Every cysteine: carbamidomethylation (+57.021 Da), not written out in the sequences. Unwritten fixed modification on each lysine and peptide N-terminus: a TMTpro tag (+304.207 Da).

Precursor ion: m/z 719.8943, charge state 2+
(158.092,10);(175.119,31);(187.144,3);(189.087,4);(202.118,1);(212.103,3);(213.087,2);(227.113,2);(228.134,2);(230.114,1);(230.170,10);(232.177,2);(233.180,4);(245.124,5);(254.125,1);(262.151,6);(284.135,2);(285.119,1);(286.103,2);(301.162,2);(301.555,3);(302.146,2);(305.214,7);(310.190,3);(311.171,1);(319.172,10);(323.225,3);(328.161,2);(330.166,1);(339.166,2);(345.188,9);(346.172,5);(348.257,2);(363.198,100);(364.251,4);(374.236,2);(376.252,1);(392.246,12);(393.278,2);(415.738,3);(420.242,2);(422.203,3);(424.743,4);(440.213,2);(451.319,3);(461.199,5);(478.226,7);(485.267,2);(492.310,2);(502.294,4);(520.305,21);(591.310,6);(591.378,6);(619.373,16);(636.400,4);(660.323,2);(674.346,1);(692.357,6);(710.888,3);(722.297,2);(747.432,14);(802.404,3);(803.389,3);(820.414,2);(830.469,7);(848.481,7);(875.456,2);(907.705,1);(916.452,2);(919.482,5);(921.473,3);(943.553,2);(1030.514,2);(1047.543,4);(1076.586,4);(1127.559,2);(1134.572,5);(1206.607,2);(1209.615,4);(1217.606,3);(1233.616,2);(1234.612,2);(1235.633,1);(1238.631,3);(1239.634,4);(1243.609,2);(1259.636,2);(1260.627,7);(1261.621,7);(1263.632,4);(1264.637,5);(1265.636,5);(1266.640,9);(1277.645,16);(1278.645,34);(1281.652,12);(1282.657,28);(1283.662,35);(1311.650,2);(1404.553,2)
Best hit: SQVQTIDTSR
How sure: 99%
Intensity explained: 53%; Bonds covered: 9 of 9
Ion assignments:
- 175.119: y1
- 262.151: y2
- 363.198: y3
- 478.226: y4
- 591.310: y5
- 692.357: y6
- 820.414: y7
- 919.482: y8
- 1047.543: y9
- 392.246: b1
- 520.305: b2
- 619.373: b3
- 747.432: b4
- 848.481: b5
- 1076.586: b7
- 158.092: y1-NH3
- 245.124: y2-NH3
- 345.188: y3-H2O
- 346.172: y3-NH3
- 461.199: y4-NH3
- 674.346: y6-H2O
- 802.404: y7-H2O
- 803.389: y7-NH3
- 1030.514: y9-NH3
- 502.294: b2-H2O
- 830.469: b5-H2O
- 943.553: b6-H2O
- 364.251: a1
- 492.310: a2
- 591.378: a3
- 710.888: precursor-H2O 2+
- 189.087: int(TS)
- 202.118: int(QT-CO)
- 212.103: int(QT-H2O)
- 228.134: int(QV)
- 230.114: int(QT)
- 330.166: int(TID)
- 305.214: cleaved tag

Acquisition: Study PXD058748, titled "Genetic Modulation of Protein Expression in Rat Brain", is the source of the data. Sample from Rattus norvegicus. The protease used was trypsin. Spectra were recorded on Orbitrap Fusion using HCD fragmentation.